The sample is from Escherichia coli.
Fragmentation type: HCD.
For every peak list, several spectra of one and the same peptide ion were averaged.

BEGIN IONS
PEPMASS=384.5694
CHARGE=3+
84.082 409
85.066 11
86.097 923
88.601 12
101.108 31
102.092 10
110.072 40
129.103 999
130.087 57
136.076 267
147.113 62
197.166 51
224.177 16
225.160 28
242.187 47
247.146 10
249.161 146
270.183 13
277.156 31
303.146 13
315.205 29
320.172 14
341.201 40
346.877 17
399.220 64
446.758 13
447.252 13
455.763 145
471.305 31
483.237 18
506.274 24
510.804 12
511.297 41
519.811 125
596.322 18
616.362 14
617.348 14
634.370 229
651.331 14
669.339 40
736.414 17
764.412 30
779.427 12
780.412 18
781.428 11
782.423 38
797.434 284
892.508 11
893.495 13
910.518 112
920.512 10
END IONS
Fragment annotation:
y1	147.113
y3	315.205
y4	471.305
y5	634.370
y6	797.434
y6++	399.220
y7	910.518
y7++	455.763
y8++	519.811
y8+++	346.877
b2	242.187
b5++	341.201
y1-H2O	129.103
y1-NH3	130.087
y5-NH3	617.348
y6-NH3	780.412
y7-NH3	893.495
y7-NH3++	447.252
y8-NH3++	511.297
b2-H2O	224.177
b2-NH3	225.160
internal-LY-CO	249.161
internal-LY	277.156
internal-YR	320.172
internal-YYR	483.237
internal-LYYR	596.322
imm(K-NH3)	84.082
imm(L/I)	86.097
imm(K)	101.108
imm(Y)	136.076
y6-NH3 iso1	781.428
Possible sequences:
- IKLYYRPAK (confidence 99%)
PTMs: none | Formula: C56H90N14O12 | Calculated monoisotopic mass: 1150.6863 Da | Explained intensity: 92% | Cleavages seen: 7 of 8 | Source protein: Chaperone protein FimC (fimC, P31697) | Position in protein: 147-155 | Protein's organism: Escherichia coli | Stretches of unproven order: P7-A8